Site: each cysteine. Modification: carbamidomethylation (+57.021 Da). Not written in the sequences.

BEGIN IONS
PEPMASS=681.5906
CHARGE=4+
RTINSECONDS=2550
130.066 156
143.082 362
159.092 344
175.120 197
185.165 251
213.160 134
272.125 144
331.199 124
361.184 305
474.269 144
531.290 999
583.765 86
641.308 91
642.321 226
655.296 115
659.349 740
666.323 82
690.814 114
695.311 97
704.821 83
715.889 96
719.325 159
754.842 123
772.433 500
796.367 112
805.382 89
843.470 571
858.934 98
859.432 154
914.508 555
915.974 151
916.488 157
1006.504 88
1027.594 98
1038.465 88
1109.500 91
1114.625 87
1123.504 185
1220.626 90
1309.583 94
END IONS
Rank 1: AAEPERPADEGWAGATSLAALQGLGER
Confidence in the match: very high, 99%
Molecular formula: C116H183N35O41; Monoisotopic mass: 2722.3311 Da; Mass error: +0.8 ppm; Explained intensity: 76%; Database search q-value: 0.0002; Precursor neutral mass: 2722.333 Da
Marked peaks: 531.290 y5+ | 659.349 y6+ | 843.470 y8+ | 914.508 y9+ | 772.433 y7+ | 143.082 b2+ | 159.092 W immonium | 361.184 y3+ | 642.321 y6-NH3+ | 175.120 y1+ | 1123.504 b11+ | 719.325 b14++ | 474.269 y4+ | 272.125 b3+ | 754.842 b15++ | 655.296 b12++ | 690.814 b13++ | 796.367 b16-H2O++ | 1027.594 y10+ | 1309.583 b12+ | 805.382 b8-NH3+ | 1114.625 y11+ | 666.323 internal PERPAD

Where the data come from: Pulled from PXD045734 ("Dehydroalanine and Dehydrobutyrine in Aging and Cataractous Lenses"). Species: Homo sapiens. The sample: material: lens fiber cells; extract: urea-insoluble fraction. Enzyme: trypsin. The spectra come from Q Exactive, and fragmentation was by HCD.